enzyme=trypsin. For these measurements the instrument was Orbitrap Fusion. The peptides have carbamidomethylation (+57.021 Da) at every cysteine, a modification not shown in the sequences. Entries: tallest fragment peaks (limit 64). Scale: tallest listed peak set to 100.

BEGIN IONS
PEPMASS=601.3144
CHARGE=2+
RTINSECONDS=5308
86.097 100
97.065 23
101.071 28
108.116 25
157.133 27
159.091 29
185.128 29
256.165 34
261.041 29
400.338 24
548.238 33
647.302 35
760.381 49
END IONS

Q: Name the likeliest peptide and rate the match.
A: LAAWLVEEDR (99%)

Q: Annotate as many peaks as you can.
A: {"86.10": "imm. L/I", "157.13": "a2", "159.09": "imm. W", "185.13": "b2", "256.17": "b3", "647.30": "y5", "760.38": "y6"}

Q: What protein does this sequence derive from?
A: Uncharacterized protein (CHLRE_01g059252v5, A0A2K3E8F8), residues 176 to 185 (not unique: other genes encoding it, 2).